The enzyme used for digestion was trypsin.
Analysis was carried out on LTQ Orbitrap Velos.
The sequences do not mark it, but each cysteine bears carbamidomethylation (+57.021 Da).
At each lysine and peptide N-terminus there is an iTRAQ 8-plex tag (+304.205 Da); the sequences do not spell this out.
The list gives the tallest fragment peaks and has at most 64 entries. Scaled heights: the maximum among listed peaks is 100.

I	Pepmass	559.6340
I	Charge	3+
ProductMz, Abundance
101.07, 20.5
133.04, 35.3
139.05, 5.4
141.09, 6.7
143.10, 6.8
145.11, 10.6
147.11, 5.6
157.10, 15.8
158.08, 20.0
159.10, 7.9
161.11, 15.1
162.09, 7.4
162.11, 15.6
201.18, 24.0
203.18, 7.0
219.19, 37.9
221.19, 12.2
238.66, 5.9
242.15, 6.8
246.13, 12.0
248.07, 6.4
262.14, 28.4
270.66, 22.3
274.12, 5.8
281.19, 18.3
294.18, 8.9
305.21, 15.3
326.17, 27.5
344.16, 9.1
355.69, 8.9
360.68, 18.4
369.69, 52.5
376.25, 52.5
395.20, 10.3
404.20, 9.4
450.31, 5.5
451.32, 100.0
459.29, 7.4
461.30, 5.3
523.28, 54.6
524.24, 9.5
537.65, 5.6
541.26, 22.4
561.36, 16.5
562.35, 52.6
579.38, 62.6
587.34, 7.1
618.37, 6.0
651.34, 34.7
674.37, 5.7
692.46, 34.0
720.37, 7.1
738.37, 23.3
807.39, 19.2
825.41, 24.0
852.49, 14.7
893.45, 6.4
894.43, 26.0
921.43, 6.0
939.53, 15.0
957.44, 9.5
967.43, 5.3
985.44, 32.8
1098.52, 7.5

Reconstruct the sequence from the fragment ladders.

Taking the precursor at m/z 559.6340 with its charge of 3+, we get a neutral mass of 1675.880 Da.

In the y series, reading runs from the C-terminus and begins at water plus a proton (19.018):
y1 451.32: +432.30 = K(+304.21)
y2 579.38: +128.06 = Q
y3 692.46: +113.08 = L/I
y4 852.49: +160.03 = C(+57.02)
y5 939.53: +87.04 = S
Spacing between the final y ion and MH+: 737.36 = an unread stretch

b ions, from the N-terminus, starting at a proton (1.007):
b1 376.25: +375.24 = A with the terminal +304.21
b2 523.28: +147.03 = M(+15.99)
b3 651.34: +128.06 = Q
b4 738.37: +87.03 = S
b5 825.41: +87.04 = S
b6 985.44: +160.03 = C(+57.02)
b7 1098.52: +113.08 = L/I
Subtract the last b ion from the whole peptide (MH+, less water): 560.36 = maybe K(+304.21) + Q; order not shown

The peptide that matches is AM[Oxidation]QSSCLQK, with a calculated mass of 1675.885 Da. The steps do not tell L from I, so the letters chosen there are not shown by the ladders.

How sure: 99%
Peak assignments:
m/z 101.07: imm(Q)
m/z 133.04: imm(C(cam))
m/z 242.15: int. LQ
m/z 248.07: int. SC
m/z 305.21: tag ion
m/z 376.25: b1
m/z 451.32: y1
m/z 459.29: b2-CH4SO
m/z 523.28: b2
m/z 561.36: y2-H2O
m/z 562.35: y2-NH3
m/z 579.38: y2
m/z 587.34: b3-CH4SO
m/z 651.34: b3
m/z 674.37: b4-CH4SO
m/z 692.46: y3
m/z 720.37: b4-H2O
m/z 738.37: b4
m/z 807.39: b5-H2O
m/z 825.41: b5
m/z 852.49: y4
m/z 921.43: b6-CH4SO
m/z 939.53: y5
m/z 957.44: a6
m/z 967.43: b6-H2O
m/z 985.44: b6
m/z 1098.52: b7